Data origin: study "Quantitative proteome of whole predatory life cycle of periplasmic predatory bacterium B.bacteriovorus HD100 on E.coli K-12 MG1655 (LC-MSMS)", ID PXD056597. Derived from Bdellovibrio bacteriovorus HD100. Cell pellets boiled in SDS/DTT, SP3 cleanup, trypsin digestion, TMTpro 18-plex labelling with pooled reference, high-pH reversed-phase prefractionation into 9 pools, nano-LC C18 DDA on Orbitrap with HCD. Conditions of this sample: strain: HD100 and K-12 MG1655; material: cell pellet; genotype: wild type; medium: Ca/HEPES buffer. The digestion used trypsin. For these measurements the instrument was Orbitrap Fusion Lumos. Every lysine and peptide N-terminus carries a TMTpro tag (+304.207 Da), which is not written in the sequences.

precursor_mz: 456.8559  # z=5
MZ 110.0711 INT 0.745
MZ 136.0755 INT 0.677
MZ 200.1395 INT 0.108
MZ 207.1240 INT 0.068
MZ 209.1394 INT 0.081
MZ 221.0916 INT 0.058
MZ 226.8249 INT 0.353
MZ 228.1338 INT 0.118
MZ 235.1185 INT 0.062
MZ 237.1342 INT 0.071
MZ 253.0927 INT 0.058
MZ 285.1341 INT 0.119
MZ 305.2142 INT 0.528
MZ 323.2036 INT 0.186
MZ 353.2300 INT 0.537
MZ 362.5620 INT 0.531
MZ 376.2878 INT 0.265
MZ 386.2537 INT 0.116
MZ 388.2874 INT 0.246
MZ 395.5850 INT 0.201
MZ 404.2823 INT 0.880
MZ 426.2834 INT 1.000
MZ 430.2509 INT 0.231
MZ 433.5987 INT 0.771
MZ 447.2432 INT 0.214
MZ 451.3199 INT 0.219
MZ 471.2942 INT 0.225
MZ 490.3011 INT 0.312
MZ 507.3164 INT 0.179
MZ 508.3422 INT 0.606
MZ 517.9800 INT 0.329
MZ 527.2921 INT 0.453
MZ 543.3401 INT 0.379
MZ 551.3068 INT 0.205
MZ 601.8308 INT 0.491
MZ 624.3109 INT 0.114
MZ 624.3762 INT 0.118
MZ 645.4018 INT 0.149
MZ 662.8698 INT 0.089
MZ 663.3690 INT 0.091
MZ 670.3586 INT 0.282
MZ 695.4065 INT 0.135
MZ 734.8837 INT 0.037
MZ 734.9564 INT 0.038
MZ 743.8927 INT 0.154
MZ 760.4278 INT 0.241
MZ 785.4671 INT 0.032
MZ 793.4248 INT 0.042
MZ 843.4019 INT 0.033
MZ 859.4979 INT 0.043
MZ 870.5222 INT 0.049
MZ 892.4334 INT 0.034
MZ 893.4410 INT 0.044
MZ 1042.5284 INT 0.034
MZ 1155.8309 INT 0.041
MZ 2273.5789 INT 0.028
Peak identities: 551.3068 is y7^2, 601.8308 is y8^2, 670.3586 is y9^2, 447.2432 is y9^3, 743.8927 is y10^2, 793.4248 is y11^2, 404.2823 is b1, 695.4065 is b4, 734.8837 is y10-18^2, 376.2878 is a1, 228.1338 is GAV internal, 110.0711 is immonium H, 136.0755 is immonium Y, 305.2142 is intact tag
Matches:
- VYGAVFHTANHKGDR (firm)
Modified residues: only the fixed ones
Formula: C90[13C]14H160N26[15N]4O27
Calculated monoisotopic mass: 2279.2420 Da
Precursor mass error: +0.5 ppm
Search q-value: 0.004
Protein's organism: Bdellovibrio bacteriovorus
Observed mass: 2279.243 Da